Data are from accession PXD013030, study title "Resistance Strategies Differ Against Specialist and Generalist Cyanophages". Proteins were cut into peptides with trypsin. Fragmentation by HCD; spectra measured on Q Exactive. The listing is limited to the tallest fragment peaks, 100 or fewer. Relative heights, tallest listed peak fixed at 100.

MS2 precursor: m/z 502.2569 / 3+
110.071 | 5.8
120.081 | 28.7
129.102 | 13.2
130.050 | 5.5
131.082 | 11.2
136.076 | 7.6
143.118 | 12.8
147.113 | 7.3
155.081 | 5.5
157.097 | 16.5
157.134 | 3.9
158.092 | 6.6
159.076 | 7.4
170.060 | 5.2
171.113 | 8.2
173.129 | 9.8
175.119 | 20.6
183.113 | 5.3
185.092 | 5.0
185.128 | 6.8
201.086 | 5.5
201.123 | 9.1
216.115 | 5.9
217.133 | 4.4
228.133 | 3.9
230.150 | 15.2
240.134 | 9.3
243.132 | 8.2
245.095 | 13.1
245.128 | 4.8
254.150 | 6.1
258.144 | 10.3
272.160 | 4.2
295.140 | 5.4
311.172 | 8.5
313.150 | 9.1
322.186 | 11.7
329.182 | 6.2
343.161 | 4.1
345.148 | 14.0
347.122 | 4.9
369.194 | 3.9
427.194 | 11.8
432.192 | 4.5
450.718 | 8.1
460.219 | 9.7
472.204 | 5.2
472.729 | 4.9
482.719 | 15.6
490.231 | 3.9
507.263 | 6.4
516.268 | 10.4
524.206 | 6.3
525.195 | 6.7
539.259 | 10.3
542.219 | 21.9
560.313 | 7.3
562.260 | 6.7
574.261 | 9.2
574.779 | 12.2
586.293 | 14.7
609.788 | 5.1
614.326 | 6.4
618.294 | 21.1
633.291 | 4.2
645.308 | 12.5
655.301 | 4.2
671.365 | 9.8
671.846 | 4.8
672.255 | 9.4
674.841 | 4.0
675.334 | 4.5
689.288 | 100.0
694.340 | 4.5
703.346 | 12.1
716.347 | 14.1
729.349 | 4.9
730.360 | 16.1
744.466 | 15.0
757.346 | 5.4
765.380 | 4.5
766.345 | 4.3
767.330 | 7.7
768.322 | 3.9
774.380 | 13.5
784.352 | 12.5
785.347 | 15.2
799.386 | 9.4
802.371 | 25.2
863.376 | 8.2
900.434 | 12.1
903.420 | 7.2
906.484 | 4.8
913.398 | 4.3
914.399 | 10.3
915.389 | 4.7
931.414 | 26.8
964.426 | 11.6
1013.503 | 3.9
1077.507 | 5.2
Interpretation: VGLSALTM(+15.99)AEH(+57.02)FR
Confidence in the match: high, 90%
Mods: oxidation on M8 and carbamidomethylation on H11 | Monoisotopic mass: 1503.7504 Da | Precursor mass error: -1.0 ppm | Explained intensity: 34% | Bonds covered: 12 of 12 | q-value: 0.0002 | Precursor neutral mass: 1503.749 Da | Stretches of unproven order: none
Ion assignments:
175.119	y1
322.186	y2
516.268	y3
645.308	y4
716.347	y5
863.376	y6
432.192	y6(2+)
964.426	y7
482.719	y7(2+)
1077.507	y8
539.259	y8(2+)
574.779	y9(2+)
618.294	y10(2+)
674.841	y11(2+)
703.346	y12(2+)
157.097	b2
158.092	y1-NH3
799.386	y6-CH4SO
900.434	y7-CH4SO
450.718	y7-CH4SO(2+)
507.263	y8-CH4SO(2+)
586.293	y10-CH4SO(2+)
609.788	y10-NH3(2+)
694.340	y12-H2O(2+)
129.102	a2
240.134	internal-GLS-H2O
254.150	internal-LSA-H2O
258.144	internal-GLS
272.160	internal-LSA
329.182	internal-GLSA
110.071	imm H
120.081	imm F